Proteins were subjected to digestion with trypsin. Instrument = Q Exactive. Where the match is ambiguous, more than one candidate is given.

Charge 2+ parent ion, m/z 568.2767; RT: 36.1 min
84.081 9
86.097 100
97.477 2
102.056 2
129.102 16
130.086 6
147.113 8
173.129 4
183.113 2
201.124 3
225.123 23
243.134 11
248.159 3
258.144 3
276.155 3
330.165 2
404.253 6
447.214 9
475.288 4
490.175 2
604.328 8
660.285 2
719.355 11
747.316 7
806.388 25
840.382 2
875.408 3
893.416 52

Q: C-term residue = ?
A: That is lysine (K).

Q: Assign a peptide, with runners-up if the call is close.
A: [+42.0106]-SISSDEAKEK (99%)

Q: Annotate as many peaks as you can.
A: [(84.081, "K-NH3 immonium"), (86.097, "L/I immonium"), (102.056, "a1"), (129.102, "y1-H2O"), (130.086, "y1-NH3"), (147.113, "y1"), (173.129, "IS-CO internal"), (183.113, "IS-H2O internal"), (201.124, "IS internal"), (225.123, "b2-H2O"), (243.134, "b2"), (258.144, "y2-H2O"), (276.155, "y2"), (330.165, "b3"), (404.253, "y3"), (447.214, "y8^2"), (475.288, "y4"), (604.328, "y5"), (719.355, "y6"), (806.388, "y7"), (875.408, "y8-H2O"), (893.416, "y8")]

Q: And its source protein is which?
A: Proteasome component ECM29 (ECM29, P38737), residues 2 to 11.